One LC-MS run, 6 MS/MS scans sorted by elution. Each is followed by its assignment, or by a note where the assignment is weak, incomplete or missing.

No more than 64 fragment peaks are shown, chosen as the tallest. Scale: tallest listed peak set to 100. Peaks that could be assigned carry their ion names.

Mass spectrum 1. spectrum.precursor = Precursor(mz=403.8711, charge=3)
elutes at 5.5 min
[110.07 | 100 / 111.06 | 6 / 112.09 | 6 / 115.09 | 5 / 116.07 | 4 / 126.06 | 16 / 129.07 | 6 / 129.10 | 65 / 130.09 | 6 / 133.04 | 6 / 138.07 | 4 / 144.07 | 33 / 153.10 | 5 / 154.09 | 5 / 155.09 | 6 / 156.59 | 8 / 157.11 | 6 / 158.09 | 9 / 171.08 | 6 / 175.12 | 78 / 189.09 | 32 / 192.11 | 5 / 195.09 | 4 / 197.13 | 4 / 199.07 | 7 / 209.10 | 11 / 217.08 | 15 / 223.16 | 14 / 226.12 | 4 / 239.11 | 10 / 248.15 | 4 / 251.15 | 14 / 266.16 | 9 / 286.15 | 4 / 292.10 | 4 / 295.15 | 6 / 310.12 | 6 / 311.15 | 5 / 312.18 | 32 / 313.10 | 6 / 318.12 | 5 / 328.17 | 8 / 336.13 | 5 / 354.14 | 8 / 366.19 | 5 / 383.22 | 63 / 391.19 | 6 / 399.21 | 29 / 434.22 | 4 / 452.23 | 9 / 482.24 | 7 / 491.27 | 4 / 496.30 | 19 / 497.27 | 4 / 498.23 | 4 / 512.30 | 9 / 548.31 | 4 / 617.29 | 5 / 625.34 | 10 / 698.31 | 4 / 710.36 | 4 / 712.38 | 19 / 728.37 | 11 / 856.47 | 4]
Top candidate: unidentified

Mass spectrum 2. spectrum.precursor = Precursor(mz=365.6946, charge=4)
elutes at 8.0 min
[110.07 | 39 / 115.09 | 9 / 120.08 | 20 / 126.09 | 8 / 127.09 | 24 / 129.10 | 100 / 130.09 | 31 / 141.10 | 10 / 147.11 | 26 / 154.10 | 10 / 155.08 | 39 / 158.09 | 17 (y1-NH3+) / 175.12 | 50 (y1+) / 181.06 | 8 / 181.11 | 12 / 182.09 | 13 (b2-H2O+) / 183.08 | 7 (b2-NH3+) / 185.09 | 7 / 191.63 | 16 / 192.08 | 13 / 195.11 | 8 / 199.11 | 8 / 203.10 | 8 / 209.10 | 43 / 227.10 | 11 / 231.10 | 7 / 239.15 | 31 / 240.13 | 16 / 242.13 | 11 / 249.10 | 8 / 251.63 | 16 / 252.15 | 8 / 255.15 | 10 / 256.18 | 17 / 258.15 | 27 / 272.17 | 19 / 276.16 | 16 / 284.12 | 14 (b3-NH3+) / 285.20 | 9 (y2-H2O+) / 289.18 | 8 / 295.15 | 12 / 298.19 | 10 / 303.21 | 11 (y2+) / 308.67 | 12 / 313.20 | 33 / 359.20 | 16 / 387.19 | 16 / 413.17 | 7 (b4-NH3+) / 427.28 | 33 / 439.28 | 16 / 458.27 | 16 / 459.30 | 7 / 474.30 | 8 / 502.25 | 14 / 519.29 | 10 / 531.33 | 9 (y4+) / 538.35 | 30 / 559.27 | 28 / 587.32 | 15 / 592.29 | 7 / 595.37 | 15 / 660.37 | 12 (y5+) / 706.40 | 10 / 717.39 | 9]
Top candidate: QATENAK[Carbamidomethyl]EEVKR 25%; else QATENAKE[Carbamidomethyl]EVKR 10%
Too few site-determining ions to place the modification firmly.

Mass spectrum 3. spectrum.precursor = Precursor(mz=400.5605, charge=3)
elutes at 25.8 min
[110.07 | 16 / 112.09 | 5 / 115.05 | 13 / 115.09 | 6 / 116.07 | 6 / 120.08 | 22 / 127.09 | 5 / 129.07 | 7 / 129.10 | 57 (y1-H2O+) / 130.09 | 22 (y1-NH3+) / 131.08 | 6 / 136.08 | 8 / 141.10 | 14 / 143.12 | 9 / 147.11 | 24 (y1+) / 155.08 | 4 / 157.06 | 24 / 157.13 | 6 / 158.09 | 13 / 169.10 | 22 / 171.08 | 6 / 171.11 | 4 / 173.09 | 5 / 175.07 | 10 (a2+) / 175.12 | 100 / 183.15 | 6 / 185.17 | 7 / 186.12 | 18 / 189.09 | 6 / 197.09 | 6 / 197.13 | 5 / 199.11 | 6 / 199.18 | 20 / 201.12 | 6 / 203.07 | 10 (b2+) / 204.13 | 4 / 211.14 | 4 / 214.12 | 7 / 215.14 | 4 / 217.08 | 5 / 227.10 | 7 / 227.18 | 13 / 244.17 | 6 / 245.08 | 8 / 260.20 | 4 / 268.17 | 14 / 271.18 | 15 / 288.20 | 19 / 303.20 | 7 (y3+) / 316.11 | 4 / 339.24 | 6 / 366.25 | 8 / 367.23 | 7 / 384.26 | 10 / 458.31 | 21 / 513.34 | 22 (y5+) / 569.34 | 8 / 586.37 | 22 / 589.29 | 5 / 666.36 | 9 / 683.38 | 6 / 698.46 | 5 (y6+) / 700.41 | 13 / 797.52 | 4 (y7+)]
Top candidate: SDEAVK[Carbamidomethyl]PLGVK 40%

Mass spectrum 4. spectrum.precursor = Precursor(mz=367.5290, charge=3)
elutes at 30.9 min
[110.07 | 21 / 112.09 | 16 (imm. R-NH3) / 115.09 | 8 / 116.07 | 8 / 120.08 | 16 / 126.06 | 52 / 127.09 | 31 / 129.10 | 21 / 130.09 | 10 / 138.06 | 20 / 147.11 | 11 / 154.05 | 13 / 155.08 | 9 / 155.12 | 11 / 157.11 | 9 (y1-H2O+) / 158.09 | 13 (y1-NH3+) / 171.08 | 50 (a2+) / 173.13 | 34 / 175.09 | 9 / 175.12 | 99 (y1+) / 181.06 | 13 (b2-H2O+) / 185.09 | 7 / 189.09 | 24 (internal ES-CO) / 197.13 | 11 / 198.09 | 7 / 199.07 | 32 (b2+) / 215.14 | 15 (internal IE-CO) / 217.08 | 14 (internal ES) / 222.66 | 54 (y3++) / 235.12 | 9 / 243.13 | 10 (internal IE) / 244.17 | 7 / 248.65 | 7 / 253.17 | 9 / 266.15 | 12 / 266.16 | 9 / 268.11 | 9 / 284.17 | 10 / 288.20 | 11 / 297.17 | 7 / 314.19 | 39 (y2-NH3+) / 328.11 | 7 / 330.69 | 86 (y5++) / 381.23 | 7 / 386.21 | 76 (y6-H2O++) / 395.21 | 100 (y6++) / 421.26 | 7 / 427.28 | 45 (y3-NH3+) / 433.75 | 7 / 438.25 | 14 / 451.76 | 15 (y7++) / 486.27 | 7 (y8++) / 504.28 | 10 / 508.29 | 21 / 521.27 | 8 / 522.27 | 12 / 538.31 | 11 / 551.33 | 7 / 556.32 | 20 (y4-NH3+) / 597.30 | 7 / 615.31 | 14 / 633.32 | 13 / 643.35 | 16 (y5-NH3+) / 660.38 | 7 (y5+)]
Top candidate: ES[Dehydrated]IESEIRR 80%; else E[Dehydrated]SIESEIRR 5%
Too few site-determining ions to place the modification firmly.
Protein's organism: Mus musculus

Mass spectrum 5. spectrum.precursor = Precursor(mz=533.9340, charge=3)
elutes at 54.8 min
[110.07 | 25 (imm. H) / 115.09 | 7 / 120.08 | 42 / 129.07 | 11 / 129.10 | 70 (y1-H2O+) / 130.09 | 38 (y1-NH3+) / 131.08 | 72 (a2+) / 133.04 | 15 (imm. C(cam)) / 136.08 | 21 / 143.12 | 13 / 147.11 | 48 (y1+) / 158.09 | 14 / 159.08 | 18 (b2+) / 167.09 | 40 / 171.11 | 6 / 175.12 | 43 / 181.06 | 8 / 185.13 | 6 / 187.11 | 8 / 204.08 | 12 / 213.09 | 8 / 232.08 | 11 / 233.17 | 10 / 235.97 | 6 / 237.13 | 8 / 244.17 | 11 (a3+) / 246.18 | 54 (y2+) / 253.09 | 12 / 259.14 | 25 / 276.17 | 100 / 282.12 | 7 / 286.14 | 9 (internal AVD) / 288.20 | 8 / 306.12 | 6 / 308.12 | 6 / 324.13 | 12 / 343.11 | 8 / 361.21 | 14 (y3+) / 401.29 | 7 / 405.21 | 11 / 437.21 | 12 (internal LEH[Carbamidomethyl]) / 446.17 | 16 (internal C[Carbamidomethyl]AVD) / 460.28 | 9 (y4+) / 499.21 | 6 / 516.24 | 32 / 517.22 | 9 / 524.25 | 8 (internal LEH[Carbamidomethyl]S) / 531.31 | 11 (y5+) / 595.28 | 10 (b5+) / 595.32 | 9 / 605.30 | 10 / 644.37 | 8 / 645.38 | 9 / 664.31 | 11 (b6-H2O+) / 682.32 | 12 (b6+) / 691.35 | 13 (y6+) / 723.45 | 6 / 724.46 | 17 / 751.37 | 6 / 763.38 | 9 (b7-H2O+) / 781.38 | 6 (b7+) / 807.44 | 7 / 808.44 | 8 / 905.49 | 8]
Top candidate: SALEH[Carbamidomethyl]SVQC[Carbamidomethyl]AVDVK 55%; else SALE[Carbamidomethyl]HSVQC[Carbamidomethyl]AVDVK 10%; else [Carbamidomethyl]-SALEHSVQC[Carbamidomethyl]AVDVK 5%
Too few site-determining ions to place the modification firmly.

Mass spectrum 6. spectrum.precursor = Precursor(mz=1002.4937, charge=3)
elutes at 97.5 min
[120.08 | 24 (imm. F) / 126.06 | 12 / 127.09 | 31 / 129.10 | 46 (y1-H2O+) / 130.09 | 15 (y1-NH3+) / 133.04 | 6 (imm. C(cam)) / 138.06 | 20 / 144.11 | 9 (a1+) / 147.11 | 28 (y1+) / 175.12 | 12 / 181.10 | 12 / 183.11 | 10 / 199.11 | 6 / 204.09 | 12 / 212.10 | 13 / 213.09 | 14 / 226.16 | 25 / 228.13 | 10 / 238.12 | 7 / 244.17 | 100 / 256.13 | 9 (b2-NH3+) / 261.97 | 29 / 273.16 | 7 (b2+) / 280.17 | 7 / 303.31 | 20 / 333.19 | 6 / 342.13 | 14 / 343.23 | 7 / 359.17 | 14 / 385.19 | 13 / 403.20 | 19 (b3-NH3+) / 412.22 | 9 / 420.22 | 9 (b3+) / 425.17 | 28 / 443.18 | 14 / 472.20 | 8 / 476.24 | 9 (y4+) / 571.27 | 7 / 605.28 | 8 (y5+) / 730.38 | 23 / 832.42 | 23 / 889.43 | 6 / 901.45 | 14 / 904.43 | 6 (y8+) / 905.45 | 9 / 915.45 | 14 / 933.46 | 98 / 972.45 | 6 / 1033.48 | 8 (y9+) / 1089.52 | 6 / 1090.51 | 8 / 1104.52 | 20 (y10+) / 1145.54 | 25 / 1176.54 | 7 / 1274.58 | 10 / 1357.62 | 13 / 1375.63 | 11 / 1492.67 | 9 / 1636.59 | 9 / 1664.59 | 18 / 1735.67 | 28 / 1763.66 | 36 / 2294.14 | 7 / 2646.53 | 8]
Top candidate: K[Carbamyl]TFPTVNPSTGEVIC[Carbamidomethyl]QVAEGNKEDVDK 30%; else [Carbamyl]-KTFPTVNPSTGEVIC[Carbamidomethyl]QVAEGNKEDVDK 5%
Too few site-determining ions to place the modification firmly.

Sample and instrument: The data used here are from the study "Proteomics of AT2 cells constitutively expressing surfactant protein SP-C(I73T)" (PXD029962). Species of origin: Mus musculus. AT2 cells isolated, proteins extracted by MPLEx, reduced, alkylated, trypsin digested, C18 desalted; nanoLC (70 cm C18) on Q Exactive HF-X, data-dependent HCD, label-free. Recorded for this sample: strain: C57BL/6J; material: isolated lung alveolar type 2 cells; genotype: Sftpc I73T knock-in (I73T/CreERT). Digested with trypsin. Tandem mass spectra were obtained by HCD.